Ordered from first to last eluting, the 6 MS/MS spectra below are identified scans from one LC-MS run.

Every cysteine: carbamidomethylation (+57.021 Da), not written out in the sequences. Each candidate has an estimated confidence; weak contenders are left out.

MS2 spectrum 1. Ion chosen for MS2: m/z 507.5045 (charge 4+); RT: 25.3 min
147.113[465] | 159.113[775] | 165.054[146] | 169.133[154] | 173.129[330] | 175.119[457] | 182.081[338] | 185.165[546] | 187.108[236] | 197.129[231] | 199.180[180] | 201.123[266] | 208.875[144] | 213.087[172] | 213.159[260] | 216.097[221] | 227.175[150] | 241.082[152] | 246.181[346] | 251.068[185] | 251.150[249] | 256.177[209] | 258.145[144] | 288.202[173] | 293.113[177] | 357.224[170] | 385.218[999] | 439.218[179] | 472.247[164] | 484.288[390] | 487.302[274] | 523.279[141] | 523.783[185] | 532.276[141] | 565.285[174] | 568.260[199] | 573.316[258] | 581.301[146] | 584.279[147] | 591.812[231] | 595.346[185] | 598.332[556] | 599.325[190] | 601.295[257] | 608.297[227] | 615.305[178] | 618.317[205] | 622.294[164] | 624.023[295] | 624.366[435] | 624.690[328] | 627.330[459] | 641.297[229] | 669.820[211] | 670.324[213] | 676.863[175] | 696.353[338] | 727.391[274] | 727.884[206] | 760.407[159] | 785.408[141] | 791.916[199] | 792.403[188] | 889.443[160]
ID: RVEVNFNNDEIKEYEK as its M+1 isotope, high
Fragment matches:
147.113[465] y1 | 159.113[775] ? | 165.054[146] ? | 169.133[154] ? | 173.129[330] ? | 175.119[457] ? | 182.081[338] ? | 185.165[546] ? | 187.108[236] ? | 197.129[231] ? | 199.180[180] ? | 201.123[266] ? | 208.875[144] ? | 213.087[172] ? | 213.159[260] ? | 216.097[221] ? | 227.175[150] ? | 241.082[152] ? | 246.181[346] ? | 251.068[185] ? | 251.150[249] ? | 256.177[209] b2 | 258.145[144] y2-18 | 288.202[173] ? | 293.113[177] ? | 357.224[170] a3 | 385.218[999] b3 | 439.218[179] y3 | 472.247[164] ? | 484.288[390] b4 | 487.302[274] ? | 523.279[141] ? | 523.783[185] ? | 532.276[141] ? | 565.285[174] ? | 568.260[199] y4 | 573.316[258] ? | 581.301[146] b5-17 | 584.279[147] y9^2 | 591.812[231] ? | 595.346[185] ? | 598.332[556] b5 | 599.325[190] ? | 601.295[257] ? | 608.297[227] ? | 615.305[178] ? | 618.317[205] ? | 622.294[164] ? | 624.023[295] ? | 624.366[435] ? | 624.690[328] ? | 627.330[459] ? | 641.297[229] y10^2 | 669.820[211] ? | 670.324[213] ? | 676.863[175] ? | 696.353[338] y5 | 727.391[274] b6-18 | 727.884[206] ? | 760.407[159] ? | 785.408[141] ? | 791.916[199] ? | 792.403[188] ? | 889.443[160] ?

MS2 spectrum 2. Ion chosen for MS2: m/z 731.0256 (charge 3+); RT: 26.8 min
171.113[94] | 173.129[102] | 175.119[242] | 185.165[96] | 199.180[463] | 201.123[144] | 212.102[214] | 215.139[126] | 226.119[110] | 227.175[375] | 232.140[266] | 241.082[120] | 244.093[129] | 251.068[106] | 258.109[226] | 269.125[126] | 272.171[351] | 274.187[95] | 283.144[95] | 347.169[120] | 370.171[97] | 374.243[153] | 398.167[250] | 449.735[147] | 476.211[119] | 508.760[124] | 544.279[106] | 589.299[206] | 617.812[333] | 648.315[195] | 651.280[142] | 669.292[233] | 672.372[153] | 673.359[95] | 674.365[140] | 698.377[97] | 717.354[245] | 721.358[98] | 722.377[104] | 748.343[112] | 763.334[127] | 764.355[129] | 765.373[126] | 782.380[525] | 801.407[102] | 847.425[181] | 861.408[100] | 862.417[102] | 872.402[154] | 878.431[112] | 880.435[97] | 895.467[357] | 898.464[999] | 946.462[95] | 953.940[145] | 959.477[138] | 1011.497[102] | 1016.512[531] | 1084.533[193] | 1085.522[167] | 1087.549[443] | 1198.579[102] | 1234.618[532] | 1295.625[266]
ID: NAHTSSALLPNGEPESEAIPR as its M+1 isotope, high
Fragment matches:
171.113[94] ? | 173.129[102] ? | 175.119[242] y1 | 185.165[96] ? | 199.180[463] ? | 201.123[144] ? | 212.102[214] ? | 215.139[126] ? | 226.119[110] ? | 227.175[375] ? | 232.140[266] ? | 241.082[120] ? | 244.093[129] ? | 251.068[106] ? | 258.109[226] ? | 269.125[126] internal-PNG | 272.171[351] y2 | 274.187[95] ? | 283.144[95] ? | 347.169[120] ? | 370.171[97] ? | 374.243[153] ? | 398.167[250] internal-PNGE | 449.735[147] y8^2 | 476.211[119] ? | 508.760[124] ? | 544.279[106] ? | 589.299[206] ? | 617.812[333] ? | 648.315[195] y12^2 | 651.280[142] b7-18 | 669.292[233] b7 | 672.372[153] y6 | 673.359[95] ? | 674.365[140] ? | 698.377[97] ? | 717.354[245] ? | 721.358[98] ? | 722.377[104] ? | 748.343[112] ? | 763.334[127] ? | 764.355[129] ? | 765.373[126] ? | 782.380[525] b8 | 801.407[102] y7 | 847.425[181] ? | 861.408[100] ? | 862.417[102] ? | 872.402[154] ? | 878.431[112] b9-17 | 880.435[97] ? | 895.467[357] b9 | 898.464[999] y8 | 946.462[95] ? | 953.940[145] ? | 959.477[138] ? | 1011.497[102] ? | 1016.512[531] ? | 1084.533[193] y10 | 1085.522[167] ? | 1087.549[443] ? | 1198.579[102] y11 | 1234.618[532] ? | 1295.625[266] y12

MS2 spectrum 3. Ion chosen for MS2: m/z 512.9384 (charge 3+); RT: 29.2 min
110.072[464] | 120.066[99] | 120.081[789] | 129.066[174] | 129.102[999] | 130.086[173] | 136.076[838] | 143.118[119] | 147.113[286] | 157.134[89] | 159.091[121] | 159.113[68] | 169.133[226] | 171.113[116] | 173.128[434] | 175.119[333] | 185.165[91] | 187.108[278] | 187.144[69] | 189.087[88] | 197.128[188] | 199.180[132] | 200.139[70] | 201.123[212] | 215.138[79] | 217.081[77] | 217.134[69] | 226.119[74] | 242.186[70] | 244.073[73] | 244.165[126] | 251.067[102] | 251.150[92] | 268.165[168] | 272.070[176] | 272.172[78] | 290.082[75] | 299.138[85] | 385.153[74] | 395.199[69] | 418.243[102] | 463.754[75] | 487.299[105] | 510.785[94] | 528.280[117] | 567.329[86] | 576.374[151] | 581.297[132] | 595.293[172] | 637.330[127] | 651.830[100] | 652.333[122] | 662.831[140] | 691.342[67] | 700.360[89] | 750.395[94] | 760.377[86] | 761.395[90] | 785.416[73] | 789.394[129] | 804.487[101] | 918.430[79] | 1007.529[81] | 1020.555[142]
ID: ECLLSEDISTLKK as its M+1 isotope, high
Fragment matches:
110.072[464] ? | 120.066[99] ? | 120.081[789] ? | 129.066[174] ? | 129.102[999] y1-18 | 130.086[173] y1-17 | 136.076[838] ? | 143.118[119] ? | 147.113[286] y1 | 157.134[89] ? | 159.091[121] ? | 159.113[68] ? | 169.133[226] ? | 171.113[116] ? | 173.128[434] ? | 175.119[333] ? | 185.165[91] ? | 187.108[278] ? | 187.144[69] ? | 189.087[88] ? | 197.128[188] ? | 199.180[132] ? | 200.139[70] ? | 201.123[212] ? | 215.138[79] ? | 217.081[77] ? | 217.134[69] ? | 226.119[74] ? | 242.186[70] ? | 244.073[73] ? | 244.165[126] ? | 251.067[102] ? | 251.150[92] ? | 268.165[168] ? | 272.070[176] b2-18 | 272.172[78] ? | 290.082[75] b2 | 299.138[85] ? | 385.153[74] b3-18 | 395.199[69] ? | 418.243[102] ? | 463.754[75] ? | 487.299[105] ? | 510.785[94] y9^2 | 528.280[117] ? | 567.329[86] y10^2 | 576.374[151] y5 | 581.297[132] ? | 595.293[172] ? | 637.330[127] ? | 651.830[100] ? | 652.333[122] ? | 662.831[140] ? | 691.342[67] ? | 700.360[89] ? | 750.395[94] ? | 760.377[86] ? | 761.395[90] ? | 785.416[73] ? | 789.394[129] ? | 804.487[101] y7 | 918.430[79] ? | 1007.529[81] ? | 1020.555[142] y9

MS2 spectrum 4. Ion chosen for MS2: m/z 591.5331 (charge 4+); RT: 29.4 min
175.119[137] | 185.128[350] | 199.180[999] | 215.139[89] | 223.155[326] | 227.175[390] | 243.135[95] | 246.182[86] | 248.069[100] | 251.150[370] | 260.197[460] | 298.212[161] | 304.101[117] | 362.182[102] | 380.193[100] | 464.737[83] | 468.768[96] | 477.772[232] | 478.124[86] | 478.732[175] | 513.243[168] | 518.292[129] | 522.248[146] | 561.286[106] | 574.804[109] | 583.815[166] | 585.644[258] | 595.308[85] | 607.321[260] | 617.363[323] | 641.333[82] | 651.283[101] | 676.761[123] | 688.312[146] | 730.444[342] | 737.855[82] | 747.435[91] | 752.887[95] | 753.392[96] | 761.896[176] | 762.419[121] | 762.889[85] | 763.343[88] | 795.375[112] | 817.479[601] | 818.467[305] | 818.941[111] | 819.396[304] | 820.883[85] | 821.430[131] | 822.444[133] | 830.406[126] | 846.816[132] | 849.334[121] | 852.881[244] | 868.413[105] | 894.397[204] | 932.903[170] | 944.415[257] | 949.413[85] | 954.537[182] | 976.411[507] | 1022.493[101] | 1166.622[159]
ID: LIALSCDDVDTHKGWM(ox)EDIK as its M+1 isotope, high; else LIALSCDDVDTHKGW(ox)MEDIK as its M+1 isotope, very low
Fragment matches for the first candidate:
175.119[137] ? | 185.128[350] ? | 199.180[999] a2 | 215.139[89] ? | 223.155[326] ? | 227.175[390] b2 | 243.135[95] ? | 246.182[86] ? | 248.069[100] ? | 251.150[370] ? | 260.197[460] y2 | 298.212[161] b3 | 304.101[117] ? | 362.182[102] ? | 380.193[100] ? | 464.737[83] ? | 468.768[96] ? | 477.772[232] ? | 478.124[86] internal-SCDD | 478.732[175] ? | 513.243[168] ? | 518.292[129] ? | 522.248[146] ? | 561.286[106] ? | 574.804[109] ? | 583.815[166] ? | 585.644[258] ? | 595.308[85] ? | 607.321[260] ? | 617.363[323] ? | 641.333[82] ? | 651.283[101] y16^3 | 676.761[123] ? | 688.312[146] y11^2 | 730.444[342] ? | 737.855[82] y12^2 | 747.435[91] ? | 752.887[95] ? | 753.392[96] ? | 761.896[176] ? | 762.419[121] ? | 762.889[85] ? | 763.343[88] ? | 795.375[112] y13^2 | 817.479[601] ? | 818.467[305] ? | 818.941[111] ? | 819.396[304] ? | 820.883[85] y14-64^2 | 821.430[131] ? | 822.444[133] ? | 830.406[126] y7-64 | 846.816[132] ? | 849.334[121] ? | 852.881[244] y14^2 | 868.413[105] ? | 894.397[204] y7 | 932.903[170] y15^2 | 944.415[257] y16-64^2 | 949.413[85] ? | 954.537[182] ? | 976.411[507] y16^2 | 1022.493[101] y8 | 1166.622[159] ?

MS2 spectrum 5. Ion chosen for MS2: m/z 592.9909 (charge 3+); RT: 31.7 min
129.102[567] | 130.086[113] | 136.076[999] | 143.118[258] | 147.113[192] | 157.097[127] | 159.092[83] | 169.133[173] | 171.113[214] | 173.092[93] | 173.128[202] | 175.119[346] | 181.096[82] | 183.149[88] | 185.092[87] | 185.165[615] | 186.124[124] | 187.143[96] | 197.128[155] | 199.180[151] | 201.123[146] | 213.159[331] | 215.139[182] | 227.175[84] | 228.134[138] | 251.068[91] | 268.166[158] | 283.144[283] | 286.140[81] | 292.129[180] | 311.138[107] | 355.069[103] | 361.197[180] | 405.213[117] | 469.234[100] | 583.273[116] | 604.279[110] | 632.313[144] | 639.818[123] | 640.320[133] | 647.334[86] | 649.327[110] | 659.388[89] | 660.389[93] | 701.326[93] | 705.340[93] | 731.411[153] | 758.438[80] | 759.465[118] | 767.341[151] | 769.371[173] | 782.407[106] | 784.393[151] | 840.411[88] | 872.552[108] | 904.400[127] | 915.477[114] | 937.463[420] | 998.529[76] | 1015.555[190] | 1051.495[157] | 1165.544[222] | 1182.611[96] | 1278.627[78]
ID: IVATILNNPAHAAEWR as its M+1 isotope, very high
Fragment matches:
129.102[567] ? | 130.086[113] ? | 136.076[999] ? | 143.118[258] ? | 147.113[192] ? | 157.097[127] ? | 159.092[83] imm. W | 169.133[173] ? | 171.113[214] ? | 173.092[93] ? | 173.128[202] ? | 175.119[346] y1 | 181.096[82] ? | 183.149[88] ? | 185.092[87] ? | 185.165[615] a2 | 186.124[124] ? | 187.143[96] ? | 197.128[155] ? | 199.180[151] ? | 201.123[146] ? | 213.159[331] b2 | 215.139[182] ? | 227.175[84] ? | 228.134[138] ? | 251.068[91] ? | 268.166[158] ? | 283.144[283] ? | 286.140[81] ? | 292.129[180] ? | 311.138[107] ? | 355.069[103] ? | 361.197[180] y2 | 405.213[117] ? | 469.234[100] y8^2 | 583.273[116] y10^2 | 604.279[110] ? | 632.313[144] y5 | 639.818[123] y11^2 | 640.320[133] y11^2+i | 647.334[86] ? | 649.327[110] ? | 659.388[89] ? | 660.389[93] ? | 701.326[93] ? | 705.340[93] ? | 731.411[153] ? | 758.438[80] ? | 759.465[118] ? | 767.341[151] ? | 769.371[173] y6 | 782.407[106] y14^2 | 784.393[151] ? | 840.411[88] y7 | 872.552[108] ? | 904.400[127] ? | 915.477[114] ? | 937.463[420] y8 | 998.529[76] ? | 1015.555[190] ? | 1051.495[157] y9 | 1165.544[222] y10 | 1182.611[96] ? | 1278.627[78] y11

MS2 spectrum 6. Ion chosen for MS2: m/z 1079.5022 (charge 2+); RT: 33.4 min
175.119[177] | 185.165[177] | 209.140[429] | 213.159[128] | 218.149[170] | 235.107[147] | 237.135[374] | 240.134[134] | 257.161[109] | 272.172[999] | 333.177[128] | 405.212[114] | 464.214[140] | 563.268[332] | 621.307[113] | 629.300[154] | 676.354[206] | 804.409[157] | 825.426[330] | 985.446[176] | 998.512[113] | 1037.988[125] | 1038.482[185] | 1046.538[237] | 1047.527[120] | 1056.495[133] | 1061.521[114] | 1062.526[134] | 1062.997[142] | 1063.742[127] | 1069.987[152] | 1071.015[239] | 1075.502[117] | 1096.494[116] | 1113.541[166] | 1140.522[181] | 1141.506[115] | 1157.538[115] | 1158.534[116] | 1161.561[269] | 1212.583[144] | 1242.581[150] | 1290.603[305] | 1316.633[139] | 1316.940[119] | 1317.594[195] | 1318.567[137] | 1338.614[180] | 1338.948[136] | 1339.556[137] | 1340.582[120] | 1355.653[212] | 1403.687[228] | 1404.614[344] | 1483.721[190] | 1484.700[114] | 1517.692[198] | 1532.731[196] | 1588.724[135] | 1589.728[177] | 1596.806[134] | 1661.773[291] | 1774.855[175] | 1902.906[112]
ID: SFLGYALSCTACPVNSGHSK as its M+2 isotope, very high
Fragment matches:
175.119[177] ? | 185.165[177] ? | 209.140[429] ? | 213.159[128] ? | 218.149[170] ? | 235.107[147] b2 | 237.135[374] ? | 240.134[134] ? | 257.161[109] ? | 272.172[999] ? | 333.177[128] ? | 405.212[114] b4 | 464.214[140] ? | 563.268[332] ? | 621.307[113] b6-18 | 629.300[154] y6 | 676.354[206] ? | 804.409[157] ? | 825.426[330] y8 | 985.446[176] y9 | 998.512[113] ? | 1037.988[125] ? | 1038.482[185] y10-18 | 1046.538[237] ? | 1047.527[120] ? | 1056.495[133] y10 | 1061.521[114] ? | 1062.526[134] ? | 1062.997[142] ? | 1063.742[127] ? | 1069.987[152] precursor-17^2 | 1071.015[239] ? | 1075.502[117] ? | 1096.494[116] ? | 1113.541[166] ? | 1140.522[181] y11-17 | 1141.506[115] ? | 1157.538[115] y11 | 1158.534[116] y11+i | 1161.561[269] ? | 1212.583[144] ? | 1242.581[150] ? | 1290.603[305] ? | 1316.633[139] ? | 1316.940[119] ? | 1317.594[195] ? | 1318.567[137] ? | 1338.614[180] ? | 1338.948[136] ? | 1339.556[137] ? | 1340.582[120] ? | 1355.653[212] ? | 1403.687[228] ? | 1404.614[344] y13 | 1483.721[190] ? | 1484.700[114] ? | 1517.692[198] y14 | 1532.731[196] ? | 1588.724[135] y15 | 1589.728[177] y15+i | 1596.806[134] ? | 1661.773[291] ? | 1774.855[175] ? | 1902.906[112] ?

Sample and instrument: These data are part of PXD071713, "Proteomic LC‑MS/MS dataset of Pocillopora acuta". Sample source (organism): Pocillopora acuta. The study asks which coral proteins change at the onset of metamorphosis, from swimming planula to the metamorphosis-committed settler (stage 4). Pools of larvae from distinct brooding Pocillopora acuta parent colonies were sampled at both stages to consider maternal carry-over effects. The sample: material: whole larvae (pool of 10); time: stage 4 settler. Proteins were digested with trypsin. Which instrument and fragmentation? Q Exactive HF and HCD.